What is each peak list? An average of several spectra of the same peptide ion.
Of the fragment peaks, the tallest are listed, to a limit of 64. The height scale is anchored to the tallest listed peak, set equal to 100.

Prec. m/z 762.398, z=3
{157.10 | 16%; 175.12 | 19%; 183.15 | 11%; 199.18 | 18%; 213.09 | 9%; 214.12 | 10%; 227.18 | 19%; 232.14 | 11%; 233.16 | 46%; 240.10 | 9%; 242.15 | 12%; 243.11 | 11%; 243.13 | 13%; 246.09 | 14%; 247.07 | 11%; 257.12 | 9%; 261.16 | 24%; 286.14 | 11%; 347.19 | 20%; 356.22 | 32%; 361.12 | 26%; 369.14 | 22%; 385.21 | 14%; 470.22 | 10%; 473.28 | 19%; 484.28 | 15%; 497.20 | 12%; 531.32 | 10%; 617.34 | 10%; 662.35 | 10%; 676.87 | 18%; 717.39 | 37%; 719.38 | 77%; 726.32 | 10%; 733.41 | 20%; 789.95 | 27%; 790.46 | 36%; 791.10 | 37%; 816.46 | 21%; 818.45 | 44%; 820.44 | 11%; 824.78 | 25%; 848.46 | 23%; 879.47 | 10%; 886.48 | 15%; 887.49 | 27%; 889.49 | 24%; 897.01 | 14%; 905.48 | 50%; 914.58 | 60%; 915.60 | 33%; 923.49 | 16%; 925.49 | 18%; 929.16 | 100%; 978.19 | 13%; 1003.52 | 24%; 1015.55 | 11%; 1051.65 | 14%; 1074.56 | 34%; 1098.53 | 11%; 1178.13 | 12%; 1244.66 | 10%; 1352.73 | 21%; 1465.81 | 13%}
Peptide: GVETTTGPLGQGIANAVGMAIAEK
Certainty: firm
Competing matches: none
Modified residues: none
Share of listed intensity explained: 26%
Organism: Escherichia coli
Residues the ladder does not order: G1-V2, T4-G7, P8-Q11, A20-I21, A22-K24
Ions assigned: {"y3": 347.19, "y5": 531.32, "y6": 662.35, "y7": 719.38, "y8": 818.45, "y9": 889.49, "y10": 1003.52, "y11": 1074.56, "y13": 1244.66, "y17++": 820.44, "b2": 157.10, "b3": 286.14, "b12": 1098.53, "b5-H2O": 470.22, "int. GIA": 242.15, "int. GQG": 243.11, "int. ANA": 257.12, "int. AIAE": 385.21}

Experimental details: Origin (species): Escherichia coli. Spectra were acquired by HCD fragmentation.